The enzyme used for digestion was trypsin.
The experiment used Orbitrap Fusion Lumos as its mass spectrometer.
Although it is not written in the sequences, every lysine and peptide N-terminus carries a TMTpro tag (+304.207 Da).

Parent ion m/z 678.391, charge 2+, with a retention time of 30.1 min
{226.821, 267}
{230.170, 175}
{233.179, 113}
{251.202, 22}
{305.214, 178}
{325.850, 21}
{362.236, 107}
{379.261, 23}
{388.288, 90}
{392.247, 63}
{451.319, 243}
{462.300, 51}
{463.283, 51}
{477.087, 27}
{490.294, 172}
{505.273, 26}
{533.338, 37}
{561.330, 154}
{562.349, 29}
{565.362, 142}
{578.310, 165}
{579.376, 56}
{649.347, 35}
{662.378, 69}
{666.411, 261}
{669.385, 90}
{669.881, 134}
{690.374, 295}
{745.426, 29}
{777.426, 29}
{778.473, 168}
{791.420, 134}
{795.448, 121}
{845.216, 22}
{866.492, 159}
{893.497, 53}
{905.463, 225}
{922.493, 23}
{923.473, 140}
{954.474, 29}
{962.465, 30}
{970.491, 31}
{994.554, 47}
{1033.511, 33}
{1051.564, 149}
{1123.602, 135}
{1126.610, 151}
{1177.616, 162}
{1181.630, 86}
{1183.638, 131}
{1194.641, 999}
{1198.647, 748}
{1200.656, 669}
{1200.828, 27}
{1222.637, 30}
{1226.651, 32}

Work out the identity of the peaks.
690.374	b4
666.411	y3
451.319	y1
905.463	b6
305.214	tag ion
490.294	b2
866.492	y5
561.330	b3
565.362	y2
791.420	b5
669.881	precursor-NH3++
795.448	y4
362.236	b1
669.385	precursor-H2O++
662.378	a4
462.300	a2
994.554	y6
533.338	a3

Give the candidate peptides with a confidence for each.
GQAETNK
Match confidence: confident